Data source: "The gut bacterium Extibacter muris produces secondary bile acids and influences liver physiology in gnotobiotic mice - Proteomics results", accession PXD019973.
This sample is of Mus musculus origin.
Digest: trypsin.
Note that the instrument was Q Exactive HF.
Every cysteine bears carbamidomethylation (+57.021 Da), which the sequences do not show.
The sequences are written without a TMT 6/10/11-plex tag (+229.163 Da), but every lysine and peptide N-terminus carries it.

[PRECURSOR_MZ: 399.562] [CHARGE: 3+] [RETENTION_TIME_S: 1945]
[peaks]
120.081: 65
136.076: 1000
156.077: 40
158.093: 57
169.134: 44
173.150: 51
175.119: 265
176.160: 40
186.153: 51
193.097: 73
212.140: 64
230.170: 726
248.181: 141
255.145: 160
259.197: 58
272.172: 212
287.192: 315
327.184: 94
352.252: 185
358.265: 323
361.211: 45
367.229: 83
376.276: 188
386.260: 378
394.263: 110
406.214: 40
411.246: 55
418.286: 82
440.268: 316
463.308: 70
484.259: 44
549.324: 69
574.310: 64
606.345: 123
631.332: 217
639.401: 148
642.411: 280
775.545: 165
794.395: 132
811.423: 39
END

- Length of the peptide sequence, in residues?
  Peptide length = 8 residues.

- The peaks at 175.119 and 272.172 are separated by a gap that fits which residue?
  The peaks are 97.053 apart, matching proline (P) with residue mass 97.053.

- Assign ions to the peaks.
  175.119 y1; 272.172 y2; 811.423 y6; 406.214 y6²⁺; 287.192 b1; 386.260 b2; 549.324 b3; 606.345 b4; 158.093 y1-NH3; 255.145 y2-NH3; 411.246 y3-NH3; 574.310 y4-NH3; 631.332 y5-NH3; 794.395 y6-NH3; 259.197 a1; 358.265 a2; 136.076 imm Y; 230.170 tag ion

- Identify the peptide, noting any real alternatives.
  GVYGYRPR
Est. probability: 0.99

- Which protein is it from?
  2-oxoadipate dehydrogenase complex component E1 (Dhtkd1, A2ATU0), residues 30 to 37.

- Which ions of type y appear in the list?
  y1, y2 and y6.